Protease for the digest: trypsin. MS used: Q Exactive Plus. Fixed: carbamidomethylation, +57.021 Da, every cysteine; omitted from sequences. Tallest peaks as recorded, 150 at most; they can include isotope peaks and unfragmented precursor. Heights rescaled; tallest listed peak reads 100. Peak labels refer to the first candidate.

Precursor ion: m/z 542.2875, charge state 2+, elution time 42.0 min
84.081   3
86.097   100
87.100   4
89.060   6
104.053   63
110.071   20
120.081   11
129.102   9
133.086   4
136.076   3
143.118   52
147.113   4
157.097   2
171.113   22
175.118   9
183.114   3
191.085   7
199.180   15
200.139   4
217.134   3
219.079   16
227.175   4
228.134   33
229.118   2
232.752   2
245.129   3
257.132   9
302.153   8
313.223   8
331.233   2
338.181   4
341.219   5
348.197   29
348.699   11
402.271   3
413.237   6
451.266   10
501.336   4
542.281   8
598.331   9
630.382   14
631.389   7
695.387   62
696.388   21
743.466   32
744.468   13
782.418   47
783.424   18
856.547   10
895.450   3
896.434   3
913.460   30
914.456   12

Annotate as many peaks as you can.
  175.12 y1
  338.18 y2
  451.27 y3
  598.33 y4
  695.39 y5
  348.20 y5 2+
  782.42 y6
  913.46 y7
  171.11 b2
  302.15 b3
  895.45 y7-H2O
  896.43 y7-NH3
  143.12 a2
  191.09 int(MS-CO)
  217.13 int(PF-CO)
  219.08 int(MS)
  245.13 int(PF)
  86.10 Imm-L/I
  104.05 Imm-M
  120.08 Imm-F
  136.08 Imm-Y
  87.10 Imm-L/I M+1
  348.70 y5 2+ M+1
  696.39 y5 M+1
  783.42 y6 M+1
  914.46 y7 M+1

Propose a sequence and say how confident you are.
GLMSPFIYR
ID confidence: confident
Close rivals: none found

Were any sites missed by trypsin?
No missed cleavages.

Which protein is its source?
Uncharacterized protein (NEZAVI_LOCUS5297, A0A9P0H4W3), residues 470 to 478.

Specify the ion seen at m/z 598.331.
At m/z 598.331 the ion is y4, which denotes the last 4 residues (FIYR), charge 1+.

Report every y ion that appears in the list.
y1, y2, y3, y4, y5, y6 and y7.